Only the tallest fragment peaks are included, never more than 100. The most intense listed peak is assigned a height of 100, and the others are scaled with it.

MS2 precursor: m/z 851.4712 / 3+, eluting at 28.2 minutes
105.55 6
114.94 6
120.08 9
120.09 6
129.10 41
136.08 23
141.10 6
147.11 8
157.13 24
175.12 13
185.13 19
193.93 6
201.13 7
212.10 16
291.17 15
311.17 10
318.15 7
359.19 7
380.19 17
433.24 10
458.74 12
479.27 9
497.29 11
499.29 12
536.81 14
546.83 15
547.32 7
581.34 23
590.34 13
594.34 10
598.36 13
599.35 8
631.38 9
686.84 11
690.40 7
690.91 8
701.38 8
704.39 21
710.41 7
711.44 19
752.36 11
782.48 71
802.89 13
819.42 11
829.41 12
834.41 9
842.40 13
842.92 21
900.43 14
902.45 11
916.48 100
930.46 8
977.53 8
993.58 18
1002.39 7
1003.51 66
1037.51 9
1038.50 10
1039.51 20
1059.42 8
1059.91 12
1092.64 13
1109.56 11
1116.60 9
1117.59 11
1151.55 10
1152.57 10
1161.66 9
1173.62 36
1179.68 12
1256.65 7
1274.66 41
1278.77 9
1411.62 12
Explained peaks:
y10	916.48
b8	782.48
y11	1003.51
y14	1274.66
y1-H2O	129.10
y13	1173.62
a2	157.13
b6-NH3	581.34
y8	704.39
b2	185.13
b7	711.44
b10	993.58
int PN	212.10
y3	291.17
b11²⁺	546.83
b6	598.36
b11	1092.64
b12²⁺	590.34
b12	1179.68
y10²⁺	458.74
y12 isotope	1117.59
y9	819.42
b10²⁺	497.29
y5	433.24
int PNV	311.17
y12	1116.60
b12-H2O	1161.66
b13-NH3²⁺	631.38
b13	1278.77
b14²⁺ isotope	690.91
y1	147.11
y14-H2O	1256.65
int VT	201.13
int TGLS	359.19
b14²⁺	690.40
b15-NH3²⁺	710.41
Likeliest peptide: ALVGKELAPNVSVTGLSPDGTLAASGK (confident)
PTMs: none
Intensity explained: 64%
Bond coverage: 17 of 26
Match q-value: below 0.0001
Protein: Cytochrome C (C3Y92_04105, A0A4P6HHI8)
Precursor neutral mass: 2551.392 Da

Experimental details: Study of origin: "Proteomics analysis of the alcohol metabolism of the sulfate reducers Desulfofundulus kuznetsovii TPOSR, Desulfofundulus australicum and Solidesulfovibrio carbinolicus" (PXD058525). Sample details: material: cells; genotype: wild type; treatment: electron donor: ethanol; dose: 20 mM; medium: sulfate basal medium with cobalt and vitamin B12; time: mid-exponential phase. The peptides result from digestion with trypsin. The instrument was Orbitrap Exploris 480, and the fragmentation method was HCD.